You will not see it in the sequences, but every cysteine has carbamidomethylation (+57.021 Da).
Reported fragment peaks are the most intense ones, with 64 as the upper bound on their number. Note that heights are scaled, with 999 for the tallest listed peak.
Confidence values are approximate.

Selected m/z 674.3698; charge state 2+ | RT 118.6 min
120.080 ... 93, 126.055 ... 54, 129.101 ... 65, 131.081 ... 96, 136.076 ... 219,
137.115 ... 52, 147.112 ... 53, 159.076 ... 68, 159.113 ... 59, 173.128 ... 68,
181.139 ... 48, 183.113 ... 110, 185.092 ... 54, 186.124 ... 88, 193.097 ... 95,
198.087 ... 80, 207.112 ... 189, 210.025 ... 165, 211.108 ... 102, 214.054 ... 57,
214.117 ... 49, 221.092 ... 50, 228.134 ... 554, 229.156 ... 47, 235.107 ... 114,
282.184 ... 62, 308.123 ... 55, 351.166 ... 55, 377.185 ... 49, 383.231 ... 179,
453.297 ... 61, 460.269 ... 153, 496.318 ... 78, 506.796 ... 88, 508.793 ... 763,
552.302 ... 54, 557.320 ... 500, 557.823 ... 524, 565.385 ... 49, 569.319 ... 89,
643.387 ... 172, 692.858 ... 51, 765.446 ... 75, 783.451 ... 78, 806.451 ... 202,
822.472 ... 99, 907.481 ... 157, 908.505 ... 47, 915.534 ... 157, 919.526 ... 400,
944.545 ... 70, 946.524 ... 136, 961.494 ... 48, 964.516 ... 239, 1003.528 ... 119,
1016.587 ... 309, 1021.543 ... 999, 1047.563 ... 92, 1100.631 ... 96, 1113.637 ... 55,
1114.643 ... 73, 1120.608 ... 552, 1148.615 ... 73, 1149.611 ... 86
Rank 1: LNVGGTYFLTTR[+6.0201]
Confidence in the match: 0.99
Other candidates: none
Elemental formula: C55[13C]6H96N16O18
Precursor mass error: -2.9 ppm
Matched intensity: 41%
Bond coverage: 9 of 11
Residues whose order the peaks leave open: L1-N2, G5-T6
Assignments:
120.080 ... 93 imm(F), 126.055 ... 54 unassigned, 129.101 ... 65 unassigned, 131.081 ... 96 internal GT-CO, 136.076 ... 219 imm(Y),
137.115 ... 52 unassigned, 147.112 ... 53 unassigned, 159.076 ... 68 internal GT, 159.113 ... 59 unassigned, 173.128 ... 68 unassigned,
181.139 ... 48 y1, 183.113 ... 110 unassigned, 185.092 ... 54 unassigned, 186.124 ... 88 internal NV-CO, 193.097 ... 95 unassigned,
198.087 ... 80 unassigned, 207.112 ... 189 unassigned, 210.025 ... 165 unassigned, 211.108 ... 102 b2-NH3, 214.054 ... 57 unassigned,
214.117 ... 49 internal NV, 221.092 ... 50 unassigned, 228.134 ... 554 b2, 229.156 ... 47 unassigned, 235.107 ... 114 unassigned,
282.184 ... 62 y2, 308.123 ... 55 unassigned, 351.166 ... 55 unassigned, 377.185 ... 49 unassigned, 383.231 ... 179 y3,
453.297 ... 61 unassigned, 460.269 ... 153 unassigned, 496.318 ... 78 y4, 506.796 ... 88 unassigned, 508.793 ... 763 unassigned,
552.302 ... 54 y10-NH3(2+), 557.320 ... 500 unassigned, 557.823 ... 524 unassigned, 565.385 ... 49 unassigned, 569.319 ... 89 unassigned,
643.387 ... 172 y5, 692.858 ... 51 unassigned, 765.446 ... 75 unassigned, 783.451 ... 78 unassigned, 806.451 ... 202 y6,
822.472 ... 99 unassigned, 907.481 ... 157 unassigned, 908.505 ... 47 unassigned, 915.534 ... 157 unassigned, 919.526 ... 400 unassigned,
944.545 ... 70 unassigned, 946.524 ... 136 unassigned, 961.494 ... 48 unassigned, 964.516 ... 239 y8, 1003.528 ... 119 y9-H2O,
1016.587 ... 309 unassigned, 1021.543 ... 999 y9, 1047.563 ... 92 unassigned, 1100.631 ... 96 unassigned, 1113.637 ... 55 unassigned,
1114.643 ... 73 unassigned, 1120.608 ... 552 y10, 1148.615 ... 73 unassigned, 1149.611 ... 86 unassigned

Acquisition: The sample comes from Homo sapiens. Triplex SILAC HEK293T, PP7-tagged RNA baits captured with PCP-3xFLAG on M2 FLAG beads; on-bead DTT reduction and trypsin digestion; 50 cm PepMap C18 nano-LC, 180 min gradient; Orbitrap Fusion. Conditions of this sample: strain: HEK293T; material: cells; extract: FLAG pull-down of PP7-tagged RNA. Digested with trypsin. Spectra were acquired by HCD fragmentation; the instrument was Orbitrap Fusion.